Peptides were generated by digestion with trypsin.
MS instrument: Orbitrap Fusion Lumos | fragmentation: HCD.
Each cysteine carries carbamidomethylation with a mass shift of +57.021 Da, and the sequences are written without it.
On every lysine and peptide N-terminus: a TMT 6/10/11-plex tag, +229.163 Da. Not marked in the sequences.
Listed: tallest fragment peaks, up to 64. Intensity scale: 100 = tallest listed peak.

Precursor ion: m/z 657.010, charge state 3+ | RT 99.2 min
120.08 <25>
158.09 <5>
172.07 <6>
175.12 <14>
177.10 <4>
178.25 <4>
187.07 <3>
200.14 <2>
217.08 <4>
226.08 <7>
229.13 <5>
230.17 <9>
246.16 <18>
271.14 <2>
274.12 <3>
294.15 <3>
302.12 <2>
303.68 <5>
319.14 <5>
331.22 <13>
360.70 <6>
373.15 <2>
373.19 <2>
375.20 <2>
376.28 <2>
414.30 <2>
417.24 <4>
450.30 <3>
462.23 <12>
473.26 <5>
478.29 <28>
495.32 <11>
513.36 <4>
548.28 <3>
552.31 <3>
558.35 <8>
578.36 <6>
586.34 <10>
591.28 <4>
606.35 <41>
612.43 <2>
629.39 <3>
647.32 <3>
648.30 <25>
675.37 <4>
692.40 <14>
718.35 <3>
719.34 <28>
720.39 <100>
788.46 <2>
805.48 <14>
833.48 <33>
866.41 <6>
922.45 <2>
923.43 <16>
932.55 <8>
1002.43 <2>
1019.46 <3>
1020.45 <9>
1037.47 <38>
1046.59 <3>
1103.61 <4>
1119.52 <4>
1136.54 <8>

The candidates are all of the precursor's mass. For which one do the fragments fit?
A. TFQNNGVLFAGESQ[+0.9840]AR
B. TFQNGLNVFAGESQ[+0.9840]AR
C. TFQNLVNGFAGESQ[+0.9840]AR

TFQNLVNGFAGESQ[+0.9840]AR, labeled C. b and y ion matches: 13 for A, 13 for B and 19 for C.

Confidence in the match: 0.99
Fragment assignments: 120.08 (imm(F)) | 158.09 (y(1)-NH3) | 172.07 (internal NG) | 175.12 (y(1)) | 187.07 (internal GE) | 217.08 (internal ES) | 229.13 (y(2)-NH3) | 230.17 (intact tag) | 246.16 (y(2)) | 271.14 (internal VNG) | 319.14 (internal NGF) | 331.22 (b(1)) | 375.20 (y(3)) | 450.30 (a(2)) | 462.23 (y(4)) | 478.29 (b(2)) | 578.36 (a(3)) | 591.28 (y(5)) | 606.35 (b(3)) | 648.30 (y(6)) | 692.40 (a(4)) | 719.34 (y(7)) | 720.39 (b(4)) | 805.48 (a(5)) | 833.48 (b(5)) | 866.41 (y(8)) | 923.43 (y(9)) | 932.55 (b(6)) | 1019.46 (y(10)-H2O) | 1020.45 (y(10)-NH3) | 1037.47 (y(10)) | 1046.59 (b(7)) | 1103.61 (b(8)) | 1119.52 (y(11)-NH3) | 1136.54 (y(11))